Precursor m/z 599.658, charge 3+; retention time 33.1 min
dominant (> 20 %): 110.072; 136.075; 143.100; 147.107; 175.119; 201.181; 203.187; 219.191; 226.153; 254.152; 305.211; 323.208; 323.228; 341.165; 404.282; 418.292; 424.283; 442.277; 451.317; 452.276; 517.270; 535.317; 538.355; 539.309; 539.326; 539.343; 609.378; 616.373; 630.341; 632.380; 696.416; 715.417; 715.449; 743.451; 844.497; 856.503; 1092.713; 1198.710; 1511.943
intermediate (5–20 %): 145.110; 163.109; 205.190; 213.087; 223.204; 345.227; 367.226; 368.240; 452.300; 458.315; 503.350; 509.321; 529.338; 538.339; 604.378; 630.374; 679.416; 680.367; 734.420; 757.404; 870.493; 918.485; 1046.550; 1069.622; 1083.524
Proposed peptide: [iTRAQ8plex]-FTQANSEVSALLGR
Confidence: almost certain
Other contenders: none
Theoretical neutral mass: 1795.9735 Da; Measured neutral mass: 1795.952 Da
Peak labels:
  175.119 y(1)
  345.227 y(3)
  458.315 y(4)
  529.338 y(5)
  616.373 y(6)
  715.449 y(7)
  844.497 y(8)
  452.276 b(1)
  535.317 b(2)-H2O
  734.420 b(4)-H2O
  424.283 a(1)
  305.211 whole tag

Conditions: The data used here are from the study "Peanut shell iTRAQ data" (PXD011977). The sample was taken from Arachis hypogaea. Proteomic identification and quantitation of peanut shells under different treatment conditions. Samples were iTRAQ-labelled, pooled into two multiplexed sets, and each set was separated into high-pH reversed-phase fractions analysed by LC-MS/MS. Experimental condition: run type: fraction series; material: shell; extract: high-pH reversed-phase peptide fraction; itraq channels: mixed treatment conditions. The digesting enzyme was trypsin. The spectra were recorded on TripleTOF 5600.